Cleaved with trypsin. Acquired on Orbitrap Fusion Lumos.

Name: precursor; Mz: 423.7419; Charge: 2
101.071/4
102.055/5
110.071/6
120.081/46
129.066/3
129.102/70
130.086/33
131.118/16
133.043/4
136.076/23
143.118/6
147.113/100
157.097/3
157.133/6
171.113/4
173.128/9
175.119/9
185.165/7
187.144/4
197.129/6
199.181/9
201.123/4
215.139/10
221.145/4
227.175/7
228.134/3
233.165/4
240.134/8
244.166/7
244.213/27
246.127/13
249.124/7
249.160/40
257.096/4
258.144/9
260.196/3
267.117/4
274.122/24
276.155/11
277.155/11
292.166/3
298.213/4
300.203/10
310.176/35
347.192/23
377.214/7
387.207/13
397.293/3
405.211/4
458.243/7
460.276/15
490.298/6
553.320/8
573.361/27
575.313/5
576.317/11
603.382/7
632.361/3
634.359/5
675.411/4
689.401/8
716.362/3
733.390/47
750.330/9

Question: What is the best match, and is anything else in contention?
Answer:
* IC(cam)LIAEK, almost certain, 98%

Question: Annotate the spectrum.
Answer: {"E immonium": 102.055, "y1-H2O": 129.102, "y1-NH3": 130.086, "C(cam) immonium": 133.043, "y1": 147.113, "a2": 246.127, "y2-H2O": 258.144, "b2": 274.122, "y2": 276.155, "int LIA": 298.213, "y3": 347.192, "b3": 387.207, "int C(cam)LIA": 458.243, "y4": 460.276, "b5-H2O": 553.320, "y5": 573.361, "y6-NH3": 716.362, "y6": 733.390}

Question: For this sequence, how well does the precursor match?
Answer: The deviation from the calculated m/z of 423.7413 is +1.4 ppm.

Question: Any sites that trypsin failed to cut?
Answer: It has none.